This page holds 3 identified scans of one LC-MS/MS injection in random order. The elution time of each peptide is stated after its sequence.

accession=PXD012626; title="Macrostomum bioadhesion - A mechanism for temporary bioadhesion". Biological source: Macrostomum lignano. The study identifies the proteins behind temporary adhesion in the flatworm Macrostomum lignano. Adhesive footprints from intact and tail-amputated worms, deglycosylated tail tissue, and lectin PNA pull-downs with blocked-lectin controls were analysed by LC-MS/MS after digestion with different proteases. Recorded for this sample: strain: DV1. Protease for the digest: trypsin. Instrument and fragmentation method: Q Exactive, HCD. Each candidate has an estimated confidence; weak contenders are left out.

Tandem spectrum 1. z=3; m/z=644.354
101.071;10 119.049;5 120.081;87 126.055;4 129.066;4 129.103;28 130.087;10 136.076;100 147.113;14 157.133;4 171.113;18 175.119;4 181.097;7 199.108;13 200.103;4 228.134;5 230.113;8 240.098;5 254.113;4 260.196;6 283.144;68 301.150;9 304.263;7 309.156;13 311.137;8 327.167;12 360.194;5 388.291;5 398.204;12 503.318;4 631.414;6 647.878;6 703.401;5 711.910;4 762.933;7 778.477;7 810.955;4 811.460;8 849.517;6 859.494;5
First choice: YFPTQALNFAFKDKIK
P(correct): 0.99
Peaks accounted for: 101.071: Q immonium, 120.081: F immonium, 129.103: y1-H2O, 130.087: y1-NH3, 136.076: Y immonium, 147.113: y1, 171.113: internal PT-CO, 181.097: internal PT-H2O, 199.108: internal PT, 200.103: internal QA, 228.134: internal LN, 230.113: internal TQ, 260.196: y2, 283.144: a2, 301.150: internal TQA, 309.156: internal PTQ-H2O, 311.137: b2, 327.167: internal PTQ, 388.291: y3, 398.204: internal PTQA, 503.318: y4, 631.414: y5, 647.878: y11^2, 703.401: y12-NH3^2, 711.910: y12^2, 778.477: y6, 810.955: y14^2, 811.460: y14^2 M+1, 849.517: y7
Elution time: 45.1 minutes

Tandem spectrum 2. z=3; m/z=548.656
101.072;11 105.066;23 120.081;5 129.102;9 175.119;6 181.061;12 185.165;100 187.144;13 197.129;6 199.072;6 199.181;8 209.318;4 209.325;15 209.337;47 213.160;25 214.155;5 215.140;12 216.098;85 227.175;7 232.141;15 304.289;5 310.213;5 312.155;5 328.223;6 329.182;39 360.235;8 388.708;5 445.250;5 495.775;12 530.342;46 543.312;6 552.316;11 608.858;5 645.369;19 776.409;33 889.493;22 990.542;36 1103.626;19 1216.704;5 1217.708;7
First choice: IVSQLLTLMDGLKGR
P(correct): 0.99
Peaks accounted for: 101.072: Q immonium, 175.119: y1, 185.165: a2, 187.144: internal LT-CO, 197.129: internal LT-H2O, 199.181: internal LL-CO, 213.160: b2, 215.140: internal LT, 216.098: internal SQ, 227.175: internal LL, 232.141: y2, 310.213: internal LLT-H2O, 328.223: internal LLT, 329.182: internal SQL, 360.235: y3, 388.708: y7^2, 445.250: y8^2, 495.775: y9^2, 530.342: y5, 543.312: y10-H2O^2, 552.316: y10^2, 608.858: y11^2, 645.369: y6, 776.409: y7, 889.493: y8, 990.542: y9, 1103.626: y10, 1216.704: y11, 1217.708: y11 M+1
Elution time: 54.9 minutes

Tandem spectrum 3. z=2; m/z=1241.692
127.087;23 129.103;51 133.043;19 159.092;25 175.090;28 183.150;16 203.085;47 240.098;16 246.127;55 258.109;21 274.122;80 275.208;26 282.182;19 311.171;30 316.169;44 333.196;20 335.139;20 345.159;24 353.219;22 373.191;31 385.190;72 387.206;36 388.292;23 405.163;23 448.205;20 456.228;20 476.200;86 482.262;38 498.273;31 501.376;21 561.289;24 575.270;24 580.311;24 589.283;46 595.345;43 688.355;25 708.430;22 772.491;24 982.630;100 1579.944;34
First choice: AMIC(+57.02)IVTNPVNSTVPIAAEILKK
P(correct): 0.99
Peaks accounted for: 129.103: y1-H2O, 133.043: C(cam) immonium, 175.090: a2, 203.085: b2, 275.208: y2, 282.182: internal PIA, 311.171: internal NPV, 316.169: b3, 353.219: internal PIAA, 373.191: internal C(+57.02)IV, 387.206: internal IC(+57.02)I, 388.292: y3, 405.163: internal MIC(+57.02), 448.205: a4, 476.200: b4, 482.262: internal PIAAE, 501.376: y4, 561.289: a5, 589.283: b5, 595.345: internal PIAAEI, 688.355: b6, 772.491: y7, 982.630: y9, 1579.944: y15
Elution time: 54.4 minutes